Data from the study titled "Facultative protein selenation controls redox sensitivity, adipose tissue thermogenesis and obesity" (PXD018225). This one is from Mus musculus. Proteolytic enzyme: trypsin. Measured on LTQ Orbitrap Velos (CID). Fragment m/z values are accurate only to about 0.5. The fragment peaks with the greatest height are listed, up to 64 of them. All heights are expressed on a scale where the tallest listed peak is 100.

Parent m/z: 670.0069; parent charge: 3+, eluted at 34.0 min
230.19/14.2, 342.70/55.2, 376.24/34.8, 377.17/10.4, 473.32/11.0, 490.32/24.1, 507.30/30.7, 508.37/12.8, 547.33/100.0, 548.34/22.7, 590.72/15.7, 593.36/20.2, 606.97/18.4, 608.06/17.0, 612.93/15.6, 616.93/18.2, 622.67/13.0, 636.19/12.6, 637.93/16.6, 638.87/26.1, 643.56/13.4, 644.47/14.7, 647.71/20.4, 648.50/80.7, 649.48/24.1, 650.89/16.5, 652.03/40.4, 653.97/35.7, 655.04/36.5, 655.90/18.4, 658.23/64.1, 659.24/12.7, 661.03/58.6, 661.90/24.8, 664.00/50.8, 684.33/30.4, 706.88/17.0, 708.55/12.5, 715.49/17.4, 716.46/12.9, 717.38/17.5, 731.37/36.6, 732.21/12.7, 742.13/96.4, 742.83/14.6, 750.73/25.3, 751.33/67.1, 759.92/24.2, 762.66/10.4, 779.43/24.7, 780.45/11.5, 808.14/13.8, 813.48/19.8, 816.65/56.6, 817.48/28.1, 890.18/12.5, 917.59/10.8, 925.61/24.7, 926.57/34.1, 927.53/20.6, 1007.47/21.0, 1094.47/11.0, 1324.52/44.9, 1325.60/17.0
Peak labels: 376.24 is y1 | 490.32 is y2 | 547.33 is y3 | 684.33 is y4 | 342.70 is y4^2 | 813.48 is y5 | 708.55 is y9^2 | 593.36 is b3 | 779.43 is b4 | 1007.47 is b5 | 1094.47 is b6 | 1324.52 is b8 | 731.37 is b9^2 | 759.92 is b10^2 | 816.65 is b11^2 | 653.97 is b8-H2O^2 | 664.00 is prec-H2O^3 | 377.17 is y1+i | 548.34 is y3+i | 780.45 is b4+i | 1325.60 is b8+i
Putative peptide: (tmt)-YSIWC(nem)STEHGNK(tmt)
Est. probability: 0.99
PTMs: a TMT 6/10/11-plex tag on the N-terminus, N-ethylmaleimide on C5 and a TMT 6/10/11-plex tag on K12
Calculated monoisotopic mass: 2006.9926 Da
Mass error: +3.1 ppm
Bonds covered: 9 of 11
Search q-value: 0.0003
Neutral mass: 2006.999 Da